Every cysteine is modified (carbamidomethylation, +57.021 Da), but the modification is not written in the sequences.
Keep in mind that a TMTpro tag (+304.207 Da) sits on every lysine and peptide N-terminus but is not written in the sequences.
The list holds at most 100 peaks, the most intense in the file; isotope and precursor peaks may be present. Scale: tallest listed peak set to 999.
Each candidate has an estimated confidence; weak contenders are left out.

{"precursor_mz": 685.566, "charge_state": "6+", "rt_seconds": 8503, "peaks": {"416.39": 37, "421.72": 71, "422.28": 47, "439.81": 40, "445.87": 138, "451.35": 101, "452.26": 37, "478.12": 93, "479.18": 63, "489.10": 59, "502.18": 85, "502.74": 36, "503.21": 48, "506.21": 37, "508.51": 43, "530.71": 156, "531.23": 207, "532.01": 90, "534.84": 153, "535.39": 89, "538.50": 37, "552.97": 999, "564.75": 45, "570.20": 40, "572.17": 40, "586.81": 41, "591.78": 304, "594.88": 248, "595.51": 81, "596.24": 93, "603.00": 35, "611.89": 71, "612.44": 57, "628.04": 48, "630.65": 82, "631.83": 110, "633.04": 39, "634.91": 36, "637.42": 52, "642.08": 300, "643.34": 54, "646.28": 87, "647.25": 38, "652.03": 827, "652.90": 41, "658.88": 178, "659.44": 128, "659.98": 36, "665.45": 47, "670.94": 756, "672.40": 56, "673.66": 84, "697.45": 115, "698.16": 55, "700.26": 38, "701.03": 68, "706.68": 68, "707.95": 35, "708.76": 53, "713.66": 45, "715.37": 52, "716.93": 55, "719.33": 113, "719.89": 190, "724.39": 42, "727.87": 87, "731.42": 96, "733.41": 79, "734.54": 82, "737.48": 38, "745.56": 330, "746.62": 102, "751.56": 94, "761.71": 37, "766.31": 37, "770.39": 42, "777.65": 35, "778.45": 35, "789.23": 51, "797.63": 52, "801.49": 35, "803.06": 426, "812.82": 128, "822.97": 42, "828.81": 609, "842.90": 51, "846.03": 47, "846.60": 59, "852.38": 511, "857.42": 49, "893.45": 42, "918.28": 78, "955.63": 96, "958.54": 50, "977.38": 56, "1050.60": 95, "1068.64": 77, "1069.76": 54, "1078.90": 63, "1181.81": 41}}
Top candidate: LLDVPILLTEQYPEGLGPTVPELGAQGIRPVSK
Confidence: 99%
Elemental formula: C176[13C]14H313N41[15N]4O54
Explained intensity: 43%
Bond coverage: 18 of 32
Source protein: Isochorismatase domain-containing protein 2A (Isoc2a, P85094)
Position in protein: 50-82
Measured neutral mass: 4107.352 Da
Stretches of unproven order: L1-D3, P5-I6, E10-Y12, P13-L16, P18-V20, P21-L23, Q26-I28
Fragment ions: 445.87 [y5^2] | 451.35 [y1] | 452.26 [y1 M+1] | 531.23 [b2 or y7^2] | 538.50 [y2] | 594.88 [y8^2] | 630.65 [y9^2] | 637.42 [y3] | 642.08 [b9^2] | 646.28 [b3] | 647.25 [b3 M+1] | 652.03 [y16^3] | 658.88 [y10^2] | 670.94 [y17^3] | 734.54 [y4] | 745.56 [b4] | 746.62 [b4 M+1] | 803.06 [y21^3] | 828.81 [y13^2] | 955.63 [b6] | 1068.64 [b7] | 1069.76 [b7 M+1] | 1181.81 [b8]

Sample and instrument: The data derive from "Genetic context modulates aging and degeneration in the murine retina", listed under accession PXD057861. Sampled organism(s): Mus musculus. Proteolytic enzyme: trypsin. Instrument = Orbitrap Eclipse; fragmentation = CID. Low-resolution MS/MS; allow 0.5 m/z on fragment masses.